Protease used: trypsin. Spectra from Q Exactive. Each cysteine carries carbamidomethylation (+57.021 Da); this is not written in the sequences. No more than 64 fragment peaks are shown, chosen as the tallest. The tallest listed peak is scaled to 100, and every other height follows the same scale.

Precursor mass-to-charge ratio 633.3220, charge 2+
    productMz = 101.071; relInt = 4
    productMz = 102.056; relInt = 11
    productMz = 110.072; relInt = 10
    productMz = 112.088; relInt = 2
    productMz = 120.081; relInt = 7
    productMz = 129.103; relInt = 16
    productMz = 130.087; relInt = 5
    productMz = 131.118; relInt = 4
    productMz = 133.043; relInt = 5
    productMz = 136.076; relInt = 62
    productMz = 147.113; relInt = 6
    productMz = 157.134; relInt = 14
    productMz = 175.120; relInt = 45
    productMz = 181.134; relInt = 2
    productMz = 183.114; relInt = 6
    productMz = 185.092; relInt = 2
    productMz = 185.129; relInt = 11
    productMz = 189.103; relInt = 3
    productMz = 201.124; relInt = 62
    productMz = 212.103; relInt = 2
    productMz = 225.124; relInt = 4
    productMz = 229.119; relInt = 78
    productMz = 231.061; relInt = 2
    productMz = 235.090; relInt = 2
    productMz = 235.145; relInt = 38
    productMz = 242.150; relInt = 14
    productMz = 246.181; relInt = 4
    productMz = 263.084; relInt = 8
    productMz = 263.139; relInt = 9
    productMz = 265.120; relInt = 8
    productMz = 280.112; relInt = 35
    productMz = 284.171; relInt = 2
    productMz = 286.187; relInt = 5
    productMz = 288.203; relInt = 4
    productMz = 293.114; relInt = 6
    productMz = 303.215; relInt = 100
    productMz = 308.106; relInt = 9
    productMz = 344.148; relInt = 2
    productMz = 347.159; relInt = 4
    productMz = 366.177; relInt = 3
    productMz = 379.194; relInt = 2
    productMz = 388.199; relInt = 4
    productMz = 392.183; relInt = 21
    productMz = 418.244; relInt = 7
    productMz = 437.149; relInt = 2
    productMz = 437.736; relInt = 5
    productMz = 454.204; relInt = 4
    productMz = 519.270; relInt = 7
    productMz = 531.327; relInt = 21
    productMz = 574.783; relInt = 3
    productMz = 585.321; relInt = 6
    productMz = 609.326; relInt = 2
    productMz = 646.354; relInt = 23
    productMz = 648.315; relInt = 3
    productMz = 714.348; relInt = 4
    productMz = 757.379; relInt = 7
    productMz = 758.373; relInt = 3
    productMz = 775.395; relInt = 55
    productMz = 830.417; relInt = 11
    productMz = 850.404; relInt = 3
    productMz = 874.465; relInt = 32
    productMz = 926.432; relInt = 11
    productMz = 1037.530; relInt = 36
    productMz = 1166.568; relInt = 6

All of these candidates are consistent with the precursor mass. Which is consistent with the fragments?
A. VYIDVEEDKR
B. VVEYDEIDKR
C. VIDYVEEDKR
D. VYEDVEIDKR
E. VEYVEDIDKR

The answer is E. Matched b and y ions by option: 7 for A, 7 for B, 6 for C, 9 for D and 14 for E.

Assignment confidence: confident
Peak labels:
ion	m/z
imm. E	102.056
imm. R-NH3	112.088
imm. Y	136.076
y1	175.120
a2	201.124
b2	229.119
internal YV-CO	235.145
internal YV	263.139
internal EY-CO	265.120
y2-NH3	286.187
internal EY	293.114
y2	303.215
internal VED	344.148
y6-H2O²⁺	379.194
y6²⁺	388.199
b3	392.183
y3	418.244
y7²⁺	437.736
y8²⁺	519.270
y4	531.327
y9-H2O²⁺	574.783
y5	646.354
y6-H2O	757.379
y6-NH3	758.373
y6	775.395
y7	874.465
y8	1037.530
y9	1166.568